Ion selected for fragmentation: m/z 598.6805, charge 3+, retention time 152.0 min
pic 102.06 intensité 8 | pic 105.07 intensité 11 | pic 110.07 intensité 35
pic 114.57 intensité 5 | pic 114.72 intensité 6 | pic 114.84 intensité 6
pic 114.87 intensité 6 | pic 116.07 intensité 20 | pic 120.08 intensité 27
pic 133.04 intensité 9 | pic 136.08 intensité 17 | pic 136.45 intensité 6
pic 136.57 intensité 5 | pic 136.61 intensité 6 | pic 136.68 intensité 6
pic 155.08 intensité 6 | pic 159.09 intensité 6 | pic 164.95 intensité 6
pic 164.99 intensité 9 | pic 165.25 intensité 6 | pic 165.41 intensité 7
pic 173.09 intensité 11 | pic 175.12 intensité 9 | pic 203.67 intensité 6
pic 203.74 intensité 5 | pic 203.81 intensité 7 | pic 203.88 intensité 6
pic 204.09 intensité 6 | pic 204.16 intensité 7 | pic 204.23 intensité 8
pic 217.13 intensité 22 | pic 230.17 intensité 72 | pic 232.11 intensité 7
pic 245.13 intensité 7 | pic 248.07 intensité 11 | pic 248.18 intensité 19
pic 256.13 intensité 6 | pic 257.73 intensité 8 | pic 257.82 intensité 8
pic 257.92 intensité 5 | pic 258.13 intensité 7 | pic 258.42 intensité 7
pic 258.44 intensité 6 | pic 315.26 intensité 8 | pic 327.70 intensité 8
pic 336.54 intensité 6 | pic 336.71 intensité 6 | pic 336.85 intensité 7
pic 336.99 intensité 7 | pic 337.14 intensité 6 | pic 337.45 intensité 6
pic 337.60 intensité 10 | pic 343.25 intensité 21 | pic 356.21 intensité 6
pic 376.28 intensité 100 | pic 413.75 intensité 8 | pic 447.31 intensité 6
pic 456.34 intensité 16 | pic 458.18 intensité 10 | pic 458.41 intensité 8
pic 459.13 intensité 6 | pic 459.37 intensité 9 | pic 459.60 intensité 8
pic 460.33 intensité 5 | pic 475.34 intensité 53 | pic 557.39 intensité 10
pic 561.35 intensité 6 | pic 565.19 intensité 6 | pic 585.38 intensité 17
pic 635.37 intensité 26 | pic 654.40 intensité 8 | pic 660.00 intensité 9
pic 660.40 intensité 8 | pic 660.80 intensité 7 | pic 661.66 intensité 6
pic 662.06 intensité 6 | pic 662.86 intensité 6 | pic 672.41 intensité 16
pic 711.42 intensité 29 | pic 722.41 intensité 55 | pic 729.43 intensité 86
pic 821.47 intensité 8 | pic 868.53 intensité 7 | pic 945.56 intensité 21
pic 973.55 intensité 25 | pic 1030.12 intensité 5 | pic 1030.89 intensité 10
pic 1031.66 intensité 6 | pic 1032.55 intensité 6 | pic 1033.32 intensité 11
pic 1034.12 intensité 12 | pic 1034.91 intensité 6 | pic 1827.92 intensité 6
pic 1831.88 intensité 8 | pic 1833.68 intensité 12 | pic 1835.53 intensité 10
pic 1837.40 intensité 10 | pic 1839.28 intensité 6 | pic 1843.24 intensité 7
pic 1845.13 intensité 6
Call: (tmt)-ILESGPFVSC(cam)VK(tmt) [0.99]
Molecular formula: C76[13C]8H138N16[15N]2O22S
Calculated monoisotopic mass: 1793.0163 Da
Precursor mass error: +1.9 ppm
Source protein: Serotransferrin (TF, Q29443)
Precursor neutral mass: 1793.020 Da
What each peak is:
y(1)	376.28
b(5)	729.43
cleaved tag	230.17
y(4)	722.41
y(2)	475.34
b(5)-H2O	711.42
immonium F	120.08
y(3)	635.37
b(7)	973.55
int. PF-CO	217.13
a(7)	945.56
b(1)	343.25
b(3)	585.38
b(2)	456.34
b(4)	672.41
int. SC(cam)	248.07
a(3)	557.39
immonium C(cam)	133.04
y(5)	821.47
a(1)	315.26
b(4)-H2O	654.40
immonium E	102.06
int. PF	245.13
int. GP	155.08

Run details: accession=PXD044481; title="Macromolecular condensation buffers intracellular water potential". Organism: Mus musculus. The sample: material: primary lung fibroblasts; tmt channels: control, hypoosmotic, hyperosmotic, low temperature, high temperature (duplicates) mixed in one run. Proteolytic enzyme: trypsin. How were the spectra acquired? On Q Exactive, using HCD.